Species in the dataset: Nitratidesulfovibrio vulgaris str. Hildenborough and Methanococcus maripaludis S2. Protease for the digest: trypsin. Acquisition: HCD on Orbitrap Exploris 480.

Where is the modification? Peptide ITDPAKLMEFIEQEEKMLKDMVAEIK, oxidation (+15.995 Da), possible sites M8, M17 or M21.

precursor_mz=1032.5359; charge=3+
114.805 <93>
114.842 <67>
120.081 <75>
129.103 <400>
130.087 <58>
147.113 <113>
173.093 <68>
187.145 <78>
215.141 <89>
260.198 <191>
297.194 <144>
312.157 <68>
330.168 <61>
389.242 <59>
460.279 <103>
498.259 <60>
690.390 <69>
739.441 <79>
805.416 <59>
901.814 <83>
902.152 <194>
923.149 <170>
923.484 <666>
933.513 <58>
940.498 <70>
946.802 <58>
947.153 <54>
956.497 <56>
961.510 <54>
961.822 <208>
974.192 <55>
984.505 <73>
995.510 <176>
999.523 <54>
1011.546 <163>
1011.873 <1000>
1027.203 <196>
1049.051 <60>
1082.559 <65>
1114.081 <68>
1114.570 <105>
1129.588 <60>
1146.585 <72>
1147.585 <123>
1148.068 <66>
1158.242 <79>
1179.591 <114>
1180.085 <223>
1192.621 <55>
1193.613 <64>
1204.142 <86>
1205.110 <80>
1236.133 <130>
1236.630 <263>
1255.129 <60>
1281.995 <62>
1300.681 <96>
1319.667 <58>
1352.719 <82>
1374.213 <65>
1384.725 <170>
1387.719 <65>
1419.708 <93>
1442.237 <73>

Localized to M17: ITDPAKLMEFIEQEEKM[Oxidation]LKDMVAEIK. Modification at M17 explains y6 at 690.390, y7 at 805.416 and y8 at 933.513; modification at M21 does not. Localization to M17 is in line with b9 at 999.523 and b10 at 1146.585; localization to M8 is not.

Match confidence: 99%
Matched peaks:
ion	m/z
imm F	120.081
y1-H2O	129.103
y1-NH3	130.087
y1	147.113
a2	187.145
b2	215.141
y2	260.198
b3-H2O	312.157
b3	330.168
y3	389.242
y4	460.279
b5	498.259
y6	690.390
b7	739.441
y7	805.416
y8	933.513
b9	999.523
b10	1146.585